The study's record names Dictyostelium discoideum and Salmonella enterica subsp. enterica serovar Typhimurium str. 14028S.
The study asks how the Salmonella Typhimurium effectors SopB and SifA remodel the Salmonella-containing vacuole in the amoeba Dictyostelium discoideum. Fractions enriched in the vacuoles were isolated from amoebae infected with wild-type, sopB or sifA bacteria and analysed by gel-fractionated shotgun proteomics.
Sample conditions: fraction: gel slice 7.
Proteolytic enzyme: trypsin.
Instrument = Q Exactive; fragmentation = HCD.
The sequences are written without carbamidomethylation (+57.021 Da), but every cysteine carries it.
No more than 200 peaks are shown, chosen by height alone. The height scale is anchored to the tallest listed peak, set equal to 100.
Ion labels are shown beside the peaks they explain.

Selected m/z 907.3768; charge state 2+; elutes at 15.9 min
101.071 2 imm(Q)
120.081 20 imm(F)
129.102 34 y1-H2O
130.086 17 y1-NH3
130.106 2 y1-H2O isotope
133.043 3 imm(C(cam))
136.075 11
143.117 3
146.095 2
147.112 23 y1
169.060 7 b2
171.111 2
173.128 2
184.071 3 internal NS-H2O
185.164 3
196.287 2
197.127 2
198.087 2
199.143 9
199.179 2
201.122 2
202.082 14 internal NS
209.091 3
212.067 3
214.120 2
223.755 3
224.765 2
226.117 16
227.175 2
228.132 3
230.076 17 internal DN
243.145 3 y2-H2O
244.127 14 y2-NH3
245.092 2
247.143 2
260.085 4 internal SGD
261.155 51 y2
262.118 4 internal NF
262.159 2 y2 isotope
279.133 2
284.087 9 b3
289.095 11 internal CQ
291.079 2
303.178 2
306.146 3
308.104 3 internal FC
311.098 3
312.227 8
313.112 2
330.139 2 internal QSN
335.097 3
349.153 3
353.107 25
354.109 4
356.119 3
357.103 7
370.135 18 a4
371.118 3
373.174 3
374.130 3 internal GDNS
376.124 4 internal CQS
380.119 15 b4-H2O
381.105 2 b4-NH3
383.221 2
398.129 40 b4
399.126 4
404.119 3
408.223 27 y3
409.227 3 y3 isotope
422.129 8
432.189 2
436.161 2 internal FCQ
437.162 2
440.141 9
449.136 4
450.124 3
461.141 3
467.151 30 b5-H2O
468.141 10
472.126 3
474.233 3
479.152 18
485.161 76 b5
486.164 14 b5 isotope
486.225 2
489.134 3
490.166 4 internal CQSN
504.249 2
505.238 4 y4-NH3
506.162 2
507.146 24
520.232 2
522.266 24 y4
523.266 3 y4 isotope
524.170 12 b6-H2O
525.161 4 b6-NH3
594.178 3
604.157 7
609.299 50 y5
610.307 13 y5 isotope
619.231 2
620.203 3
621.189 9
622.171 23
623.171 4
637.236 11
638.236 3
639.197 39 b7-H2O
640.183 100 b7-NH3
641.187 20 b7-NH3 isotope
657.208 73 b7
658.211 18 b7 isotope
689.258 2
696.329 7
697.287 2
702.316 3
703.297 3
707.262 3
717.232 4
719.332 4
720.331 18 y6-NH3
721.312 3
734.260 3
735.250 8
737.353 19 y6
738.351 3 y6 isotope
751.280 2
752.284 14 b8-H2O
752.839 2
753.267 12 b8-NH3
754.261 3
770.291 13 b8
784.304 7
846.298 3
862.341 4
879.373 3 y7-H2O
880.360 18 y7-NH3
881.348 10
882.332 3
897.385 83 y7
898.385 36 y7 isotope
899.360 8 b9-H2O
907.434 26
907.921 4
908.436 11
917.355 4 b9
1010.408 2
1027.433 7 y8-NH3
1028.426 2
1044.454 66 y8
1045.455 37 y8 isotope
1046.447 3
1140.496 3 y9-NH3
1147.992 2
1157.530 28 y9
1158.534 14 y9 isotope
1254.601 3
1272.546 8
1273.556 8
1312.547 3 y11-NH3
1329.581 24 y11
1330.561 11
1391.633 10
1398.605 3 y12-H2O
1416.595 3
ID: (pyro)-QGDNSGDLFCQSNFNK
Est. probability: 99%
Alternatives: none
Mods: cyclisation to pyroglutamate on the N-terminus
Monoisotopic mass: 1812.7373 Da
Error: +0.9 ppm
Explained intensity: 72%
Bond coverage: 13 of 15
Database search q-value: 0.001
Protein's organism: Dictyostelium discoideum
Measured neutral mass: 1812.739 Da
Stretches of unproven order: Q1-G2, G6-D7